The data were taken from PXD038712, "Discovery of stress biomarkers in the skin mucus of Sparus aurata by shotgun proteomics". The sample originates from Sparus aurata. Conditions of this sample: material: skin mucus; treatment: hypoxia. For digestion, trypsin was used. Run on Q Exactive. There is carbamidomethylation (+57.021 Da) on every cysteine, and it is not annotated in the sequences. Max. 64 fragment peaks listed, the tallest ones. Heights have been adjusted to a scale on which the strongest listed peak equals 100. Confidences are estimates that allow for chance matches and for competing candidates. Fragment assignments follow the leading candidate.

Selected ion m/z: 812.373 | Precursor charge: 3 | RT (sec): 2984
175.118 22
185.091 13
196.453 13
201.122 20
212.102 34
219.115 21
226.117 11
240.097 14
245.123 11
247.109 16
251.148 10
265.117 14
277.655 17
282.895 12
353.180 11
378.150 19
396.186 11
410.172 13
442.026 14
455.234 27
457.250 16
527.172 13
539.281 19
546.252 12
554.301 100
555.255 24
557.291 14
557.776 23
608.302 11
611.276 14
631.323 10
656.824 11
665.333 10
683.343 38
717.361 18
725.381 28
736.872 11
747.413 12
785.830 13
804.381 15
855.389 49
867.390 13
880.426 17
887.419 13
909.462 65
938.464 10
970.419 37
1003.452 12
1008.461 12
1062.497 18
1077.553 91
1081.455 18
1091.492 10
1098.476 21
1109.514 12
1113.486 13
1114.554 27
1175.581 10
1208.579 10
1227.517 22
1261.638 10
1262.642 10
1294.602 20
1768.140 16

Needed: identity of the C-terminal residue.
Residue: arginine (R).

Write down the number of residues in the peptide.
Its length is 21 residues.

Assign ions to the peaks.
175.118 is y1 +R, 457.250 is y4 +GPQ, 554.301 is y5 +P, 277.655 is y5++, 683.343 is y6 +E, 855.389 is y8 +GD, 970.419 is y9 +D, 1098.476 is y10 +Q, 1227.517 is y11 +E, 245.123 is b2 +SR(+0.98), 1008.461 is b8, 1109.514 is b9 +T, 555.255 is b9++, 1208.579 is b10 +V, 665.333 is y6-H2O, 1081.455 is y10-NH3, 1091.492 is b9-H2O, 546.252 is b9-H2O++

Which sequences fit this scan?
SR(+0.98)IKEDYDTVEQDGDEPGPQR
Confidence: 90%

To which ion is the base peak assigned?
Peak m/z 554.301 -> y5: the last 5 residues (PGPQR), charge 1+.

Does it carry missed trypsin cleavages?
Missed cleavage count: 1; located after K4.

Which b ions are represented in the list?
b2, b8, b9 and b10.

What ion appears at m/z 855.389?
That's y8 at m/z 855.389, in other words the last 8 residues (GDEPGPQR), charge 1+.